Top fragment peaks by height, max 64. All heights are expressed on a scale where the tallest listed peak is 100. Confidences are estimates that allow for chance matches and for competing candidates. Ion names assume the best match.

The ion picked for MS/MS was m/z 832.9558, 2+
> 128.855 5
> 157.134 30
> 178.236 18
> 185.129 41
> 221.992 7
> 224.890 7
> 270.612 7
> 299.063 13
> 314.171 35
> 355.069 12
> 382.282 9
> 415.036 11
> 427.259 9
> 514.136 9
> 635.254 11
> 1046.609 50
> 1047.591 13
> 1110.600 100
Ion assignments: 1110.600 is y9; 185.129 is b2 +AI; 314.171 is b3 +E; 427.259 is b4 +L; 157.134 is a2
Possible sequences:
1. AIELQPILNELM(ox)HK, 90%
Calculated mass: 1663.8967 Da | Source protein: Glutathione synthetase (LOC113494305, A0A7E5VJC9) | Location: 68-81 | Neutral mass: 1663.897 Da

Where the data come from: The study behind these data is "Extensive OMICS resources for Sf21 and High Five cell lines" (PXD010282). The study covers Spodoptera frugiperda and Trichoplusia ni. Experimental condition: strain: High Five; material: cells; extract: tryptic peptides, high pH reversed-phase prefractionated; method: MaxQuant Andromeda peak list, HCD FTMS. Peptides were generated by digestion with trypsin. Processing: isotope clusters collapsed and converted to charge 1; other peaks left as measured.